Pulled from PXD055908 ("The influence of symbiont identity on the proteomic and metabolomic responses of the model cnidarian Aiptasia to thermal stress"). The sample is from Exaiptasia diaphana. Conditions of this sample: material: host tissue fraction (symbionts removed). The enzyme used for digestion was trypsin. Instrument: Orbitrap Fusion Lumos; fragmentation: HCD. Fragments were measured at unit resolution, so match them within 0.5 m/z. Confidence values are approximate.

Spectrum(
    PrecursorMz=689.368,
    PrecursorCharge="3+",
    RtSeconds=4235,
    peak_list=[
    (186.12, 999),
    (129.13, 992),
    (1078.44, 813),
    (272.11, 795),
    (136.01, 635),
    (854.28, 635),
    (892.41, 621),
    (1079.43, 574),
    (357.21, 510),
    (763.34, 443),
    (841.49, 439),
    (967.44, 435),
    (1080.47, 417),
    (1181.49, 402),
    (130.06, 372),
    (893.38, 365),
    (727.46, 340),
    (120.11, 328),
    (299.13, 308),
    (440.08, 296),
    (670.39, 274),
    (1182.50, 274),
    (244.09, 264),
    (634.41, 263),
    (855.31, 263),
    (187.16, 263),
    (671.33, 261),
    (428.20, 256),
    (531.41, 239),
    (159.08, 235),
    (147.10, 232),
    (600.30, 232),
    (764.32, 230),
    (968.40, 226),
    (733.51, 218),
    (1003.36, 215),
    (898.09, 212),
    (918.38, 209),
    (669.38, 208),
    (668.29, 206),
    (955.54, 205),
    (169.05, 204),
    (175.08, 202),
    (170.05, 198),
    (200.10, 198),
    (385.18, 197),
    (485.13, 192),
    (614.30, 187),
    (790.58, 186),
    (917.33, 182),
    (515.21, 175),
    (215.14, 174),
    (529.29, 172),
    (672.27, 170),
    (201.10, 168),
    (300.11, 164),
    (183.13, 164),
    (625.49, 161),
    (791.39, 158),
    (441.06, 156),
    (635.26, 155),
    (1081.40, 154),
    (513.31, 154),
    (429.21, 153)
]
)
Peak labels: 175.08 y1 +R; 668.29 y6; 854.28 y8 +GE; 967.44 y9 +L; 1181.49 y11 +TL; 733.51 y14++ +GQV; 841.49 y16++ +TD; 898.09 y17++ +I; 955.54 y18++ +D; 272.11 b2 +[+57.0215]-VD; 385.18 b3 +I; 918.38 b17++; 357.21 a3; 855.31 y8 13C; 968.40 y9 13C; 1182.50 y11 13C
Suggested sequence: [+57.0215]-VDITDGQVTLLGEHSVIGR - moderate / VD[+57.0215]ITDGQVTLLGEHSVIGR - very low
These differ only in where the modification sits.
Taxon: Exaiptasia diaphana
Neutral mass: 2065.082 Da